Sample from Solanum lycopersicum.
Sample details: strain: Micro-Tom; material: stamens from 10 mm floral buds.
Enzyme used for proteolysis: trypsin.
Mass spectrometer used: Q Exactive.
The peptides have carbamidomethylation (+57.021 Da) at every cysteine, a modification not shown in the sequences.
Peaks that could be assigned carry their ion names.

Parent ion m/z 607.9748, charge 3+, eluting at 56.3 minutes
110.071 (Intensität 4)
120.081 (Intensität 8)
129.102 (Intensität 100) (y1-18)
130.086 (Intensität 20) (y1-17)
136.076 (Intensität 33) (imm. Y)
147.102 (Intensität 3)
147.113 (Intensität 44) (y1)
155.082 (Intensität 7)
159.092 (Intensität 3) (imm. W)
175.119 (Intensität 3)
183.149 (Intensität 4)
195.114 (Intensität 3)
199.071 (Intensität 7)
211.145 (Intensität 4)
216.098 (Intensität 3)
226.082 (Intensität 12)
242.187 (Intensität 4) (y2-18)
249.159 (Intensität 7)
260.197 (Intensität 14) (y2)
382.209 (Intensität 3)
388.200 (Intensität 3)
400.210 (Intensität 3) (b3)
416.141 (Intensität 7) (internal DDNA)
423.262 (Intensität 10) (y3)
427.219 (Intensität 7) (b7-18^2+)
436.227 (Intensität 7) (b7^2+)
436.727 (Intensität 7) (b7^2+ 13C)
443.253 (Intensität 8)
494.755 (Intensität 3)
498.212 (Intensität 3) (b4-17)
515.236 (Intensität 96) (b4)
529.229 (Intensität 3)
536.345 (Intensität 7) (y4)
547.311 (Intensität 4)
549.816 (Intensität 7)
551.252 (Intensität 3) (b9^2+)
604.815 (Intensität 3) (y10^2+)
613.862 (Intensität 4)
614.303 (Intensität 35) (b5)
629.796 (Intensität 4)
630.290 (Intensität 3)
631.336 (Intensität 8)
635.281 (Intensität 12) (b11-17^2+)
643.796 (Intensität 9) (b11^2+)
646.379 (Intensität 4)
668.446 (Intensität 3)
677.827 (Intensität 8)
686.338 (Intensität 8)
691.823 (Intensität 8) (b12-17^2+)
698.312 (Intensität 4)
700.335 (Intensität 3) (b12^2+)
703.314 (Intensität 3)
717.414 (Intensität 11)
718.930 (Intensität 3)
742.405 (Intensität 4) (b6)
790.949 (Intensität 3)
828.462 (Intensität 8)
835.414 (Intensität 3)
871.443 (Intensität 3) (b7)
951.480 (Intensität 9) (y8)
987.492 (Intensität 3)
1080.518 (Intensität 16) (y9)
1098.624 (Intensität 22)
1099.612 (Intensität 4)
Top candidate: RGWDVKEDDNALYIK (0.99)
PTMs: none
Chemical formula: C81H124N22O26
Calculated monoisotopic mass: 1820.9057 Da
Precursor error: -1.7 ppm
Intensity explained: 70%
Cleavages seen: 10 of 14
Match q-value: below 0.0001
Species: Solanum lycopersicum
Order not fixed by the main ion series: R1-W3, N10-A11
Apparently also in the isolation window: ENSGPLKPGVQAVEATVK (3+), giving 547.311 [y5]; 646.379 [y6]; 717.414 [y7]; 1098.624 [y11]